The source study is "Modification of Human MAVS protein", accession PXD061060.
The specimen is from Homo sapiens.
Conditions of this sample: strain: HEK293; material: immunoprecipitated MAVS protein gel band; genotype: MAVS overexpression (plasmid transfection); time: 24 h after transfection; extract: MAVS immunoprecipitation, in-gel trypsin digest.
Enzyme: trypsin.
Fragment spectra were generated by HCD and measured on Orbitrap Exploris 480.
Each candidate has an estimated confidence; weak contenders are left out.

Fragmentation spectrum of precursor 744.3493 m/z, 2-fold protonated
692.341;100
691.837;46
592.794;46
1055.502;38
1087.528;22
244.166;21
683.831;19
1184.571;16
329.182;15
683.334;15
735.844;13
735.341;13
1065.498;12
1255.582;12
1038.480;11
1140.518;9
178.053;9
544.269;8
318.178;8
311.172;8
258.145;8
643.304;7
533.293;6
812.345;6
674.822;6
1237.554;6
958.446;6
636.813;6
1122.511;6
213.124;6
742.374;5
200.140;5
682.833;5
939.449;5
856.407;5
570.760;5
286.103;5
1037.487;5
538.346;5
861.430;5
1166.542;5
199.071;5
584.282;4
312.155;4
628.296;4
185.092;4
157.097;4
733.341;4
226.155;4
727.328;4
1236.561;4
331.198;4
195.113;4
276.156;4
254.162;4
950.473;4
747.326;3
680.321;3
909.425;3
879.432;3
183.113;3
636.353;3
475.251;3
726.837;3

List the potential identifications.
ESSPPEKEEAQEK - almost certain, 99%

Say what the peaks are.
- b2-H2O, 199.071
- y2-H2O, 258.145
- y2, 276.156
- b3-H2O, 286.103
- y4, 475.251
- y9++, 544.269
- y10-NH3++, 584.282
- y10++, 592.794
- y6, 733.341
- prec-H2O++, 735.341
- prec-NH3++, 735.844
- y7, 861.430
- y9, 1087.528
- y10, 1184.571